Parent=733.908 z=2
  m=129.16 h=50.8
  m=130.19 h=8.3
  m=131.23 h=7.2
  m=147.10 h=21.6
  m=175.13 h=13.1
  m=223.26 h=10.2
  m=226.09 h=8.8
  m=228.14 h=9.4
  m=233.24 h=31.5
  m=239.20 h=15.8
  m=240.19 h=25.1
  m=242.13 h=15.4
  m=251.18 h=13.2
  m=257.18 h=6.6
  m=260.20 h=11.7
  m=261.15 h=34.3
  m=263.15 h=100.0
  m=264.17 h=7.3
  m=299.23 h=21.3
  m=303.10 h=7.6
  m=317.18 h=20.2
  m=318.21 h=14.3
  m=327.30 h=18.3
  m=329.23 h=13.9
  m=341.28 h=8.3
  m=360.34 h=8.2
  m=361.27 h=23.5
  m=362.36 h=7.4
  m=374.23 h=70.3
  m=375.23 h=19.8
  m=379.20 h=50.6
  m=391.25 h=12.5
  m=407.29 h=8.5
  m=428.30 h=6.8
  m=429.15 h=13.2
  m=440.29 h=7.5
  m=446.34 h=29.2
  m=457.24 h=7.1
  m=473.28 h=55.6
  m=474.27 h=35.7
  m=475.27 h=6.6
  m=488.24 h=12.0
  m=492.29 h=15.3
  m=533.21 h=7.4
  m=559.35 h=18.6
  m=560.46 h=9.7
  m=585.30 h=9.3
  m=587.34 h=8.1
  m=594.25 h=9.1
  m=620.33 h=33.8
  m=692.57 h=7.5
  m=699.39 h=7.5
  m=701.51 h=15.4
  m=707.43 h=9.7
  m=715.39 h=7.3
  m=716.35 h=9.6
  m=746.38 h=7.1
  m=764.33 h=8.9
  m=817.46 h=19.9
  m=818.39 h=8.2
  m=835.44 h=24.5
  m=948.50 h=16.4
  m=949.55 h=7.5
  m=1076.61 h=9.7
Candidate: LQHLQGSALQKPF (confident, 99%)
Modified residues: none; Theoretical neutral mass: 1465.8041 Da; Cleavages seen: 9 of 12; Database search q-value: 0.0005; Protein match: Coiled-coil domain-containing protein 22 (CCDC22, O60826); Residues: 152-164; Neutral mass: 1465.801 Da; Residues the ladder does not order: L1-Q2, G6-S7, P12-F13
Interpreted peaks: 242.13 [b2], 263.15 [y2], 361.27 [b3-H2O], 362.36 [b3-H2O isotope], 379.20 [b3], 391.25 [y3], 488.24 [y9++], 492.29 [b4], 620.33 [b5], 746.38 [b7-H2O], 764.33 [b7], 817.46 [b8-H2O], 835.44 [b8], 948.50 [b9], 949.55 [b9 isotope], 1076.61 [b10]

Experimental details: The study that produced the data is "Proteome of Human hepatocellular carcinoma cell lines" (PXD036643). The origin of the sample is Homo sapiens. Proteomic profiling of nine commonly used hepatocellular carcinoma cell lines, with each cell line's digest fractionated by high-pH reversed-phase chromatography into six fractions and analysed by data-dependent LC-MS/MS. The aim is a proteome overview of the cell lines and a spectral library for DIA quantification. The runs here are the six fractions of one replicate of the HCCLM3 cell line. Sample details: run type: fraction series; strain: HCCLM3; material: cultured cells; health: hepatocellular carcinoma; medium: DMEM with 10% fetal bovine serum; extract: whole-cell lysate tryptic peptides, high-pH reversed-phase fractionated; fraction: 6. Digestion enzyme: trypsin. Precursors were fragmented using HCD; instrument: Q Exactive HF. MS2 resolution: low (0.5 m/z tolerance).